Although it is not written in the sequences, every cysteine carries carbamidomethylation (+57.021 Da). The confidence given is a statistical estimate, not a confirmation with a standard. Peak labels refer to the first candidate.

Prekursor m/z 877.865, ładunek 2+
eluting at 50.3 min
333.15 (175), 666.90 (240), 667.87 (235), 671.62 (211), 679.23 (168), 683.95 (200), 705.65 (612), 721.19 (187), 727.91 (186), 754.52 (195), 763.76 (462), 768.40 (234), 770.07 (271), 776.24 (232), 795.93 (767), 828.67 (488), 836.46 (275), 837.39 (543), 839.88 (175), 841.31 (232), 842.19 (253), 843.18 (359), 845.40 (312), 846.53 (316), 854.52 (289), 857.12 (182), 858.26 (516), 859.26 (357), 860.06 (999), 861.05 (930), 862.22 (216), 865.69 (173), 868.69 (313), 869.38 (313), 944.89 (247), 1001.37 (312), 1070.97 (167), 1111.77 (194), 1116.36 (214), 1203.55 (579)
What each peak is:
333.15  y3
683.95  y12++
754.52  b6
763.76  y13++
836.46  y8-H2O
854.52  y8
868.69  parent-H2O++
1001.37  y9
1116.36  y10
1203.55  y11
Match: IDCYSDM[Oxidation]SSSIFGEK
Estimated probability: 0.99
Modifications: oxidation on M7
Molecular formula: C73H111N17O29S2
Explained intensity: 23%
Bonds covered: 7 of 14
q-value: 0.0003
Precursor neutral mass: 1753.715 Da
Order taken from the database: I1-D2, S8-F12, G13-K15

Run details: Digested with trypsin. The fragmentation method was CID. Fragment m/z values are accurate only to about 0.5.